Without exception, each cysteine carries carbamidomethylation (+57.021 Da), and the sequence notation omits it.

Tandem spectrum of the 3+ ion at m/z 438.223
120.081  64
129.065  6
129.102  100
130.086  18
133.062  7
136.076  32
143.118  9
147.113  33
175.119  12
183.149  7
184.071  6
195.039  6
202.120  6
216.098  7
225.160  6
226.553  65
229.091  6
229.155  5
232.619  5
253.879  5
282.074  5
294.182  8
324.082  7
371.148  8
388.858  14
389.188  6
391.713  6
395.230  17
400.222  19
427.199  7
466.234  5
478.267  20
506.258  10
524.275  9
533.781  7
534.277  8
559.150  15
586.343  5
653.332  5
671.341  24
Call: NNEGVKFETFK
Reliability: firm
Could also be: -
Matched intensity: 58% | Protein match: Glycine--tRNA ligase beta subunit (glyS, A0ABX5QR21) | Measured neutral mass: 1311.647 Da | Order taken from the database: G4-V5
Ions assigned: 120.081 -> immonium F, 129.102 -> y1-H2O, 130.086 -> y1-NH3, 147.113 -> y1, 229.091 -> b2, 294.182 -> y2, 391.713 -> y6-NH3(2+), 395.230 -> y3, 400.222 -> y6(2+), 478.267 -> y8(2+), 506.258 -> y4-H2O, 524.275 -> y4, 533.781 -> y9-H2O(2+), 534.277 -> y9-NH3(2+), 653.332 -> y5-H2O, 671.341 -> y5

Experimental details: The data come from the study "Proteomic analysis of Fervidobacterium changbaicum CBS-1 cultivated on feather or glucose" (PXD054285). Sample source (organism): Fervidobacterium changbaicum. The sample: strain: CBS-1; genome: CP026721. enzyme=trypsin. Which instrument? Orbitrap Exploris 480.